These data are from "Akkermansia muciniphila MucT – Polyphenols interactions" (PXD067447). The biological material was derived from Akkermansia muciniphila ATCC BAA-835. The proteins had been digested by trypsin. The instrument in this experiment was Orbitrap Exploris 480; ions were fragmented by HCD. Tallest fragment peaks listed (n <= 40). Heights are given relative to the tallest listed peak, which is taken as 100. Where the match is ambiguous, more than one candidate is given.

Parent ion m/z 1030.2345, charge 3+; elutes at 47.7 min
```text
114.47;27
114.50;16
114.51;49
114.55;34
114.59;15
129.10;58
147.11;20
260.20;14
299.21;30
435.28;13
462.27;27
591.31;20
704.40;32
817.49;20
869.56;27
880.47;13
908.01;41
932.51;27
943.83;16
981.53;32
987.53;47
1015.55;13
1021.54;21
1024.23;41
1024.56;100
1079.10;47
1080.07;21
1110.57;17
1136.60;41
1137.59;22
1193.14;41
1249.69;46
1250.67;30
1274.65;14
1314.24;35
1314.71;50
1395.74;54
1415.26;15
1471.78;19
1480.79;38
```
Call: KGIYELLDINDTLRDMITDRAPSVVLK, probability 90%
Elemental formula: C136H230N36O43S
Precursor mass error: +5.8 ppm
Species: Akkermansia muciniphila
Observed mass: 3087.682 Da
Matched peaks:
```text
114.47;27 n/a
114.50;16 n/a
114.51;49 n/a
114.55;34 n/a
114.59;15 n/a
129.10;58 y1-18
147.11;20 y1
260.20;14 y2
299.21;30 b3
435.28;13 y8^2
462.27;27 b4
591.31;20 b5
704.40;32 b6
817.49;20 b7
869.56;27 y8
880.47;13 b15^2
908.01;41 y16^2
932.51;27 b8
943.83;16 n/a
981.53;32 n/a
987.53;47 y26^3
1015.55;13 n/a
1021.54;21 n/a
1024.23;41 parent-18^3
1024.56;100 parent-17^3
1079.10;47 y19^2
1080.07;21 n/a
1110.57;17 b19^2
1136.60;41 y20^2
1137.59;22 n/a
1193.14;41 y21^2
1249.69;46 y22^2
1250.67;30 n/a
1274.65;14 b11
1314.24;35 n/a
1314.71;50 n/a
1395.74;54 y24^2
1415.26;15 b25^2
1471.78;19 b26^2
1480.79;38 y26^2
```